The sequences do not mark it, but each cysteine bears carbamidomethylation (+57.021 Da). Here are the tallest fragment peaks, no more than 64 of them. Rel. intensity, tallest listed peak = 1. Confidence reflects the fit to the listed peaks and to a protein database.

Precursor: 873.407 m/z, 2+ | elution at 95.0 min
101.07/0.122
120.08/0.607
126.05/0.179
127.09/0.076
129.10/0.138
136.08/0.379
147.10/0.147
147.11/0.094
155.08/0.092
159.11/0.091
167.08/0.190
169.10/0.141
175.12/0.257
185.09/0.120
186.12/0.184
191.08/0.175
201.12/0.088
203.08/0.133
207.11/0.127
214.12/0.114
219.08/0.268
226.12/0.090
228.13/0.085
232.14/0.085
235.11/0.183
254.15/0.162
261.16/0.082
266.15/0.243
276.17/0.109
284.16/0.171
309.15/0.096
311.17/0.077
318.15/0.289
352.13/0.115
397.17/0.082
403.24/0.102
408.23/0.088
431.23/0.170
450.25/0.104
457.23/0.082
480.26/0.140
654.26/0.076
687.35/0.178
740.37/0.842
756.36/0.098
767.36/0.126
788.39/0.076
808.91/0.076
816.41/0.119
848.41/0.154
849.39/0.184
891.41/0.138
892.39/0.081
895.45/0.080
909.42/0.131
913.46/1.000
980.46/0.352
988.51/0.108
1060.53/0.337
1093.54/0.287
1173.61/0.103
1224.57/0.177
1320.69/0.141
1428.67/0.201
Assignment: unknown
Neutral mass: 1744.799 Da

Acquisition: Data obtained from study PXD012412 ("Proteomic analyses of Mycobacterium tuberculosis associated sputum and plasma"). Species listed for the study: Mycobacterium tuberculosis and Homo sapiens. Proteins digested by filter-aided sample preparation (FASP) with trypsin; shotgun LC-MS/MS on an Ultimate 3000 nano-LC coupled to a Q Exactive mass spectrometer, data-dependent acquisition. Conditions of this sample: extract: FASP tryptic digest. The enzyme used for digestion was trypsin. Tandem mass spectra were obtained on Q Exactive by means of HCD fragmentation.